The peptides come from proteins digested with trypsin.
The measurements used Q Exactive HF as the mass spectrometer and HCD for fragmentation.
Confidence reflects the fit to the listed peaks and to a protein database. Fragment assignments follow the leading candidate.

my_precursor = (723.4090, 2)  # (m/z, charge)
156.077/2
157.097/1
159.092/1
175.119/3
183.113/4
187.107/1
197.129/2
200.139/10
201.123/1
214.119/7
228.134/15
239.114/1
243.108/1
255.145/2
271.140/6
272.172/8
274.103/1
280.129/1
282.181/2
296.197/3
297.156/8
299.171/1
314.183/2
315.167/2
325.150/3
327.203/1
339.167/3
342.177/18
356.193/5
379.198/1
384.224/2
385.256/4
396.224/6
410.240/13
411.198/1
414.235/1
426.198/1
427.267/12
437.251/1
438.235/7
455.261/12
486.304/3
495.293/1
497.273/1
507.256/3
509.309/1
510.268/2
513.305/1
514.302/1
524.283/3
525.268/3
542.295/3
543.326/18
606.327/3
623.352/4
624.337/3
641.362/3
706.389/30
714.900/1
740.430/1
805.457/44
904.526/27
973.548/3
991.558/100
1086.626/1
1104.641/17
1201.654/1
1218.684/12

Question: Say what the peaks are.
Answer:
- 175.119: y1 +R
- 272.172: y2 +P
- 385.256: y3 +L
- 486.304: y4 +T
- 543.326: y5 +G
- 706.389: y6 +Y
- 805.457: y7 +V
- 904.526: y8 +V
- 991.558: y9 +S
- 1104.641: y10 +I
- 1218.684: y11 +N
- 228.134: b3 +AGV
- 342.177: b4 +N
- 455.261: b5 +I
- 542.295: b6 +S
- 641.362: b7 +V
- 740.430: b8 +V
- 255.145: y2-NH3
- 973.548: y9-H2O
- 1086.626: y10-H2O
- 1201.654: y11-NH3
- 325.150: b4-NH3
- 437.251: b5-H2O
- 438.235: b5-NH3
- 524.283: b6-H2O
- 525.268: b6-NH3
- 623.352: b7-H2O
- 624.337: b7-NH3
- 200.139: a3
- 314.183: a4
- 427.267: a5
- 514.302: a6
- 714.900: p-NH3^2
- 157.097: internal-GV
- 183.113: internal-IS-H2O
- 187.107: internal-SV
- 201.123: internal-IS
- 214.119: internal-VN
- 271.140: internal-GVN
- 297.156: internal-NIS-H2O
- 315.167: internal-NIS
- 327.203: internal-VNI
- 384.224: internal-GVNI
- 414.235: internal-VNIS

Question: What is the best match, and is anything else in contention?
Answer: AGVNISVVYGTLPR, probability 99%

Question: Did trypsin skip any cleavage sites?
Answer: Missed cleavages: none.